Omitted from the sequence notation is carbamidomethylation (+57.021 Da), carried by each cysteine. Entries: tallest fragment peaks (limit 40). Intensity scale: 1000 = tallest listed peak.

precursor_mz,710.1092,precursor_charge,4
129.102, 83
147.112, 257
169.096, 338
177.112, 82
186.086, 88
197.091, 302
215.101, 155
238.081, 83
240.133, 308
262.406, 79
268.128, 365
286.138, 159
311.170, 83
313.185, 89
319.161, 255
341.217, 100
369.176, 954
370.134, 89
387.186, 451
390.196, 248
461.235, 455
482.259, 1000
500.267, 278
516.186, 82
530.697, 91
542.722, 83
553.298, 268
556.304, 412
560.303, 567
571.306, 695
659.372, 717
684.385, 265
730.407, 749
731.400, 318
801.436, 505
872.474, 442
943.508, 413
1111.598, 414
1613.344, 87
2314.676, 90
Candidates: {"(+43.01)-ATATIALQVNGQQGGGSEPAAAAAVVAAGDK": "90%"}
Molecular formula: C118H197N37O44; Theoretical neutral mass: 2836.4315 Da; Error: -8.4 ppm; Explained intensity: 60%; Backbone bonds with an ion: 11 of 30; Organism: Homo sapiens
Fragment matches:
m/z 129.10: y1-H2O
m/z 147.11: y1
m/z 169.10: int PA
m/z 186.09: int GQ
m/z 240.13: int PAA
m/z 311.17: int PAAA
m/z 313.19: int ALQ
m/z 319.16: y3
m/z 341.22: int LQV
m/z 369.18: int EPAA
m/z 390.20: y4
m/z 461.24: y5
m/z 556.30: y13 2+
m/z 560.30: y6
m/z 659.37: y7
m/z 730.41: y8
m/z 801.44: y9
m/z 872.47: y10
m/z 943.51: y11
m/z 1111.60: y13

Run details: In terms of species, the sample is from Homo sapiens. Recorded for this sample: material: colorectal tissue, microdissected cells (FFPE); clinical group: adenoma. Cleavage enzyme: trypsin. Method used for fragmentation: HCD.